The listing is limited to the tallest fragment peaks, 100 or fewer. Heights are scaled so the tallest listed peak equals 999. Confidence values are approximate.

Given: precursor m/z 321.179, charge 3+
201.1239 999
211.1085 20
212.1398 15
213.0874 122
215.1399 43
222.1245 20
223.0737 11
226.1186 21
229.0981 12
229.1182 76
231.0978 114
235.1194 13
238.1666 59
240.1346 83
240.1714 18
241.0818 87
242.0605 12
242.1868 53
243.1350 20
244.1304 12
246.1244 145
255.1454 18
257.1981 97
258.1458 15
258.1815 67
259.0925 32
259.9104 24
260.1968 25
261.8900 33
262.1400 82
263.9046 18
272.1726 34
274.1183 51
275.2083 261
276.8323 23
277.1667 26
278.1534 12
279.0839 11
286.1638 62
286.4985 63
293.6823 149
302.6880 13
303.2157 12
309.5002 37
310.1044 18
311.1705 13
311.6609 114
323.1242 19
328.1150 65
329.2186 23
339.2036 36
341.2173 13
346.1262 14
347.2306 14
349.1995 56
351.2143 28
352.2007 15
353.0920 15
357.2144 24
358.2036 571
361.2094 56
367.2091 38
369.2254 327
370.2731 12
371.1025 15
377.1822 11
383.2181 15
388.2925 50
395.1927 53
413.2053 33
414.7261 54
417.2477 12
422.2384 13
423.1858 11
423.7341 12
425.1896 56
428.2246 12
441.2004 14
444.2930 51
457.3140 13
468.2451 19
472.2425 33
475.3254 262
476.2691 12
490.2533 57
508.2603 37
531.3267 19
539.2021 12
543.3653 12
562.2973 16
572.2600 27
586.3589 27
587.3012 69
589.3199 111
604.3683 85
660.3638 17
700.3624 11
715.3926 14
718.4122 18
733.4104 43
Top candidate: DIEESIKK 0.99
Formula: C41H72N10O16; Theoretical neutral mass: 960.5128 Da; Share of listed intensity explained: 55%; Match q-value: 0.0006; Measured neutral mass: 960.515 Da
Labelled peaks: 201.1239 -> a2+; 211.1085 -> b2-H2O+; 215.1399 -> internal IE-CO; 229.1182 -> b2+; 231.0978 -> internal EE-CO; 238.1666 -> y4++; 241.0818 -> internal EE-H2O; 242.1868 -> internal IK; 243.1350 -> internal IE; 257.1981 -> y2-H2O+; 258.1815 -> y2-NH3+; 259.0925 -> internal EE; 275.2083 -> y2+; 293.6823 -> y5-H2O++; 302.6880 -> y5++; 328.1150 -> internal EES-H2O; 329.2186 -> internal SIK; 346.1262 -> internal EES; 358.2036 -> y6-H2O++; 367.2091 -> y6++; 388.2925 -> y3+; 457.3140 -> y4-H2O+; 475.3254 -> y4+; 586.3589 -> y5-H2O+; 604.3683 -> y5+; 733.4104 -> y6+

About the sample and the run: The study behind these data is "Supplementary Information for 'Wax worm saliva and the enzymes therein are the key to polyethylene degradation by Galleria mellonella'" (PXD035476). Organism of origin: Galleria mellonella. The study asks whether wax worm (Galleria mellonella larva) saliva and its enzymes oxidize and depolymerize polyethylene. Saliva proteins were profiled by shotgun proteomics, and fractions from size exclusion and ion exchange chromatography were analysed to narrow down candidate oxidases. Conditions of this sample: material: saliva; time: larva; medium: beeswax. Digestion: trypsin. Measurements were performed with Q Exactive HF as the instrument.